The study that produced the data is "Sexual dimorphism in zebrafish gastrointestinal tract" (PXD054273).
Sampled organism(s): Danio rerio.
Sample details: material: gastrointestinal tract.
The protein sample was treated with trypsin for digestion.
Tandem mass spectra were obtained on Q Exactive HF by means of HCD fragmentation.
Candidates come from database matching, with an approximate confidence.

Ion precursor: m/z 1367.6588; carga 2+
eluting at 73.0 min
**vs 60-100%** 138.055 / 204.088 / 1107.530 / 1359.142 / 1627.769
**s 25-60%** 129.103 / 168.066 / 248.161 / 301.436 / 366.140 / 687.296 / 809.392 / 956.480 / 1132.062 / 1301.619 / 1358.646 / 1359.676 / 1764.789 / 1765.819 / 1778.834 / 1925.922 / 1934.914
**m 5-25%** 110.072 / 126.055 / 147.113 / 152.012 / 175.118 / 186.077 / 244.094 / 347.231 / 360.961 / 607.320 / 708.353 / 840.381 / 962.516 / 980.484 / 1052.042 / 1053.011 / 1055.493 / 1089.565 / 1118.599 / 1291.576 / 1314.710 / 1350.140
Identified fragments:
147.113 y1
248.161 y2
347.231 y3
607.320 y5
708.353 y6
809.392 y7
956.480 y8
1627.769 y14
1934.914 y17
1132.062 y20++
244.094 b2
687.296 b6
1107.530 b10
1778.834 b16
1925.922 b17
129.103 y1-H2O
1301.619 y23-NH3++
840.381 b8-NH3
1055.493 b19-H2O++
1358.646 p-H2O++
1359.142 p-NH3++
110.072 H immonium
Putative peptide: DQLDNTIGIHPTC(cam)AEIFTTMEVTK (99%)
Monoisotopic mass: 2733.2990 Da | Precursor mass error: +1.5 ppm | Bond coverage: 12 of 23 | Protein's organism: Danio rerio | Residues the ladder does not order: D1-Q2, L3-D4, N5-T6, G8-H10, P11-I16, M20-E21